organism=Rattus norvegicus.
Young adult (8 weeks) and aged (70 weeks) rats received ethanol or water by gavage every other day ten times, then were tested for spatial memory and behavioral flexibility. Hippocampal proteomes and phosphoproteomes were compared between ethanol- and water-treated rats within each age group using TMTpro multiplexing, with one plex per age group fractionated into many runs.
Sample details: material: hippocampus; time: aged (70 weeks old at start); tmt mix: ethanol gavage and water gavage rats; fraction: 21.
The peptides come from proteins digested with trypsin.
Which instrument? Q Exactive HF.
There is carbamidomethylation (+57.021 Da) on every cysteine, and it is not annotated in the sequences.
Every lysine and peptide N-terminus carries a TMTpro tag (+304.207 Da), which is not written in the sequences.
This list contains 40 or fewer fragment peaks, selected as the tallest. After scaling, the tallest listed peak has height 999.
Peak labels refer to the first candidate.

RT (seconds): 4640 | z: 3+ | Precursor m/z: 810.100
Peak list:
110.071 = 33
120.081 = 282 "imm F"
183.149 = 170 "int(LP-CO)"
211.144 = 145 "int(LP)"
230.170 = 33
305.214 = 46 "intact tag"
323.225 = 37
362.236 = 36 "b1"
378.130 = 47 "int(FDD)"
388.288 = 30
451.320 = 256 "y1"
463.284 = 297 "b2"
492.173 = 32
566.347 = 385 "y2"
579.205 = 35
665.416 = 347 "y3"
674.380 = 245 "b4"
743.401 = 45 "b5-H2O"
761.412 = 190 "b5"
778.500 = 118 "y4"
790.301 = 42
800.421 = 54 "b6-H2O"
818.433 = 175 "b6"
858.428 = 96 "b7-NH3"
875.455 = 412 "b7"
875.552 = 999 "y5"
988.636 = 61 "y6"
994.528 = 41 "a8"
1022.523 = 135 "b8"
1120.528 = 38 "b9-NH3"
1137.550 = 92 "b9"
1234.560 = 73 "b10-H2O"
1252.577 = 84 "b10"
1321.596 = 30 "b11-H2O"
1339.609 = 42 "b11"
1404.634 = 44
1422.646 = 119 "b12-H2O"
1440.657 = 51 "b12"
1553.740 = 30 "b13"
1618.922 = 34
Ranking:
  GTPNSGGFDDSTLPLVDK (confidence 99%)
Chemical formula: C94[13C]14H172N22[15N]4O36 | Monoisotopic mass: 2427.2779 Da | Intensity explained: 94% | Bond coverage: 16 of 17 | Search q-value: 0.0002 | Measured neutral mass: 2427.278 Da | Order taken from the database: P3-N4